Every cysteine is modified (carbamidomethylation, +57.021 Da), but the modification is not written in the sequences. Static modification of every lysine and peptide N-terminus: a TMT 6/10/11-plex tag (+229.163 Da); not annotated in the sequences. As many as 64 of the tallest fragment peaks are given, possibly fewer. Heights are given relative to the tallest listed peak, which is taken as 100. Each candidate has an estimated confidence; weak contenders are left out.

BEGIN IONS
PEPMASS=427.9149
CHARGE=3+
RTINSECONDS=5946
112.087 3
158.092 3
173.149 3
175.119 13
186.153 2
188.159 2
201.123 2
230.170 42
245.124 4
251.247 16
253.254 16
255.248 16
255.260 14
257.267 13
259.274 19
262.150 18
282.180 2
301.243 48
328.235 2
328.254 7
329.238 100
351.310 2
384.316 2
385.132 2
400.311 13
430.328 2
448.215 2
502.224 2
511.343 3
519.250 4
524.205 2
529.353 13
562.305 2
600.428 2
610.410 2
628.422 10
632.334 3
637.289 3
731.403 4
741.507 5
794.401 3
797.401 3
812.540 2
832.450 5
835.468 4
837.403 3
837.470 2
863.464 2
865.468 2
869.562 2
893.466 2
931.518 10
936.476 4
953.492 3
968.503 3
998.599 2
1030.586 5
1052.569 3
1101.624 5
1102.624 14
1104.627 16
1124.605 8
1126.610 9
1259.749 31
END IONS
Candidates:
  VVTVIAGESR with a sodium ion in place of a proton (+21.982 Da); the site is not settled (probable)
Protein: Vitellogenin (MGAL_10B083961, A0A8B6F3S5)
Observed mass: 1280.723 Da
Ions assigned:
y1+ +R: 175.119
y2+ +S: 262.150
y9+: 953.492
b1+ +V: 329.238
b3+ +VT: 529.353
b4+ +V: 628.422
b5+ +I: 741.507
b6+ +A: 812.540
b7+ +G: 869.562
y1-NH3+: 158.092
y2-NH3+: 245.124
y5-NH3+: 524.205
y6-NH3+: 637.289
y8-NH3+: 837.403
y9-NH3+: 936.476
b3-H2O+: 511.343
b4-H2O+: 610.410
a1+: 301.243
a2+: 400.311
a4+: 600.428
internal VT: 201.123
Imm-R-NH3: 112.087
whole tag: 230.170

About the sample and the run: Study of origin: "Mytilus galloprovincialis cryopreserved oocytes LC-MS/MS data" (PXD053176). Sample: Mytilus galloprovincialis. Sample details: material: oocytes; multiplexed conditions: seawater control, DMSO 1.5 M, ethylene glycol 1.5 M, each cryoprotectant with flash freezing or monitored slow freezing; fraction: 5. For digestion, trypsin was used. Acquired on LTQ Orbitrap Elite.